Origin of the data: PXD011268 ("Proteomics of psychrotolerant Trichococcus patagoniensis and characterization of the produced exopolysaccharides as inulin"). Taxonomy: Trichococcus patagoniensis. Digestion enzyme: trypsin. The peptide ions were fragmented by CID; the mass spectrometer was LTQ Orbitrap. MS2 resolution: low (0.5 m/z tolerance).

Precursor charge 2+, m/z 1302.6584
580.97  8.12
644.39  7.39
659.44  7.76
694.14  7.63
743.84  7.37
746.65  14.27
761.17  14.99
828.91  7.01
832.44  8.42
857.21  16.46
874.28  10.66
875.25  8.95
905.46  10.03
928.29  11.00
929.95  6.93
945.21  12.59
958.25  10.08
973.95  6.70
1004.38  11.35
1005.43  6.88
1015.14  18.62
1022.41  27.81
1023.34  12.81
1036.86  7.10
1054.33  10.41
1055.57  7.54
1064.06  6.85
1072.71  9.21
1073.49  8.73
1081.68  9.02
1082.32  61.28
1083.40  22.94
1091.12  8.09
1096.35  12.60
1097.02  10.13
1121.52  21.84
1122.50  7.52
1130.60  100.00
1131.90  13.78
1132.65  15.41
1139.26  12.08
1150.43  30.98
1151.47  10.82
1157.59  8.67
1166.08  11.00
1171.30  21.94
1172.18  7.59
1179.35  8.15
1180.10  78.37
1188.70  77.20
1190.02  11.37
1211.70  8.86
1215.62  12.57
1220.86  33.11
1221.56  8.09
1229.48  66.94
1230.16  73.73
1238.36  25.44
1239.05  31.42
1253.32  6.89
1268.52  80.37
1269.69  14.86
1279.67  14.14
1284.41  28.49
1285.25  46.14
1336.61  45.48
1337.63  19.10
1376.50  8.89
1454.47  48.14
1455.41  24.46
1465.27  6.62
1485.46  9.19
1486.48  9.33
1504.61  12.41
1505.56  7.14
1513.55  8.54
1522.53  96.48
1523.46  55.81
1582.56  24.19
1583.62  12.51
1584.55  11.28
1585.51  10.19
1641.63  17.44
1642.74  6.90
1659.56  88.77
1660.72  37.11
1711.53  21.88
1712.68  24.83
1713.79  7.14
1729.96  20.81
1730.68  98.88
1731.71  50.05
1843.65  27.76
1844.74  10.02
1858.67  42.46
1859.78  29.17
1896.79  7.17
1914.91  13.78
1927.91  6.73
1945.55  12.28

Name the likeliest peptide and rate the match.
VELAYNAIAHGEGEKFESAQDVVK (near certain, 99%)

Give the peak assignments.
761.17 [b7], 857.21 [b8-17 or y8-18], 874.28 [b8], 875.25 [y8], 928.29 [b9-17], 929.95 [b17^2+], 945.21 [b9], 1022.41 [y9], 1023.34 [y9 iso1], 1054.33 [a10], 1082.32 [b10], 1083.40 [b10 iso1], 1096.35 [y20^2+], 1130.60 [b21^2+], 1131.90 [y21^2+], 1139.26 [b11], 1150.43 [y10], 1151.47 [y10 iso1], 1180.10 [b22^2+], 1188.70 [y22^2+], 1229.48 [b23^2+], 1268.52 [b12], 1269.69 [b12 iso1], 1336.61 [y12], 1337.63 [y12 iso1], 1454.47 [b14], 1455.41 [b14 iso1], 1522.53 [y14], 1523.46 [y14 iso1], 1582.56 [b15], 1583.62 [b15 iso1], 1641.63 [y15-18], 1642.74 [y15-18 iso1], 1659.56 [y15], 1660.72 [y15 iso1], 1730.68 [y16], 1731.71 [y16 iso1], 1843.65 [y17], 1844.74 [y17 iso1], 1858.67 [b17], 1859.78 [b17 iso1], 1896.79 [y18-18], 1914.91 [y18], 1927.91 [b18-18]

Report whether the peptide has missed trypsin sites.
The sequence shows 1: after K15.

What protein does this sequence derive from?
2,3-bisphosphoglycerate-independent phosphoglycerate mutase (gpmI, A0A2T5IN72), residues 198 to 221.

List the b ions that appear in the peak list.
b7, b8, b9, b10, b11, b12, b14, b15, b17, b21, b22 and b23.

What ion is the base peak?
At m/z 1130.60: b21^2+, corresponding to the first 21 residues (VELAYNAIAHGEGEKFESAQD), charge 2+.